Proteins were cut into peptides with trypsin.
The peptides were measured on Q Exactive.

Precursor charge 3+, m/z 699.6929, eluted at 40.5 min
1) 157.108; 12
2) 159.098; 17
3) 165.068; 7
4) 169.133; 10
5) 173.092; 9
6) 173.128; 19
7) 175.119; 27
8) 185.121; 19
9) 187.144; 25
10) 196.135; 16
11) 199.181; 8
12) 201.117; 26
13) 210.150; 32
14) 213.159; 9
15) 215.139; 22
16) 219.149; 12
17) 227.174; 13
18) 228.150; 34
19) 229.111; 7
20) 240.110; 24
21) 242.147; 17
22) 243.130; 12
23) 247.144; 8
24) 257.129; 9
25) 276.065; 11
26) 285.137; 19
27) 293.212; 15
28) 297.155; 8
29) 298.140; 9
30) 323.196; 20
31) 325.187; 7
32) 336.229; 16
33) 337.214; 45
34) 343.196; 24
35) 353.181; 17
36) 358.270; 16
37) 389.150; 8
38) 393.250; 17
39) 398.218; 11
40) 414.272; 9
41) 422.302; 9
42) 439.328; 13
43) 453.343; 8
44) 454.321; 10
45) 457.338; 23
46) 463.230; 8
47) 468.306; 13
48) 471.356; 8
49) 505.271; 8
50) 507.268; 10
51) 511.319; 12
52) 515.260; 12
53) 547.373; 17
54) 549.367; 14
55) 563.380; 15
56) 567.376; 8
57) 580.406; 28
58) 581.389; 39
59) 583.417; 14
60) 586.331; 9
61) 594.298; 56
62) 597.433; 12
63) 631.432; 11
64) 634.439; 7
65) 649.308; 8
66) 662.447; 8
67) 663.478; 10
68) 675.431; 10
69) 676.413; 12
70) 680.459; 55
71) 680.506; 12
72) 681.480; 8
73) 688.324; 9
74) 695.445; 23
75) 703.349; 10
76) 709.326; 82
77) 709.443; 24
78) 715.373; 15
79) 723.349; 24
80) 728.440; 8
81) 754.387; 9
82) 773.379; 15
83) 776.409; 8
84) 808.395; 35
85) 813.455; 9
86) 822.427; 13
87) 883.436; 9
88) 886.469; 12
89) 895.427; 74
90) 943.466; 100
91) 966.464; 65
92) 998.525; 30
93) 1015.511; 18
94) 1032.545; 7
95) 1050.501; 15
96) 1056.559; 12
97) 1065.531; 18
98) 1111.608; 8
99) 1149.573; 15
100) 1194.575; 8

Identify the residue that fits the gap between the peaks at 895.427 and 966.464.
A residue mass of 71.037, that of alanine (A), matches the observed gap of 71.037.

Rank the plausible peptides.
QQLYKEIEVASVDSFQGR, probability 99%

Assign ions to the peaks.
y1-18: 157.108
y1: 175.119
b3-17: 353.181
y4: 507.268
b4-18: 515.260
y5: 594.298
y6: 709.326
b6-17: 773.379
y7: 808.395
b7-17: 886.469
y8: 895.427
y9: 966.464
b8-17: 1015.511
b8: 1032.545
y10: 1065.531
y11: 1194.575

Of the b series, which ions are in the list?
b8.

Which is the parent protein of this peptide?
Uncharacterized protein (LOC112273254, A0A2K1IVG6, Physcomitrium patens), residues 881 to 898; it is shared, with other genes numbering 1.